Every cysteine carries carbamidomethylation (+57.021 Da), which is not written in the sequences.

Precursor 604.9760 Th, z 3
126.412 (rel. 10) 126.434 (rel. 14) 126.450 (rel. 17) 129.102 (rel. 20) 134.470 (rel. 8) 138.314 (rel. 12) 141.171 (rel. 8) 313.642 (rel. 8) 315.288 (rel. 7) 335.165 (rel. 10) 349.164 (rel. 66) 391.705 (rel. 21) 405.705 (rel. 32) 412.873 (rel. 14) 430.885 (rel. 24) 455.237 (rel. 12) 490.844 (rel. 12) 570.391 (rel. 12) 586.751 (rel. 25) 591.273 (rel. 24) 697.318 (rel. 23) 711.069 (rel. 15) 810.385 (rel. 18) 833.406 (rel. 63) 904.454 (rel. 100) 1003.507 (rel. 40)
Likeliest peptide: RM[Oxidation]GHAGAIVAGGKGDANSK
Posterior probability: 90%
Chemical formula: C73H125N27O25S
Theoretical neutral mass: 1811.9061 Da
Error: +0.1 ppm
Bonds covered: 6 of 18
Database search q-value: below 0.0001
Species: Sordaria macrospora
Ions assigned: 129.102 is y1-18, 313.642 is b6^2, 349.164 is b7^2, 405.705 is b8^2, 455.237 is b9^2, 591.273 is y6, 697.318 is b7, 833.406 is y9, 904.454 is y10, 1003.507 is y11

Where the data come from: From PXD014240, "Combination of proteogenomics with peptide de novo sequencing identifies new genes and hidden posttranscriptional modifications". The specimen is from Sordaria macrospora. Experimental condition: strain: R19027 (wild type); genotype: wild type; genome: PRJNA391581; material: mycelium; time: 7 days; medium: BMM liquid medium; method: trypsin digestion, pH 8. Protease for the digest: trypsin.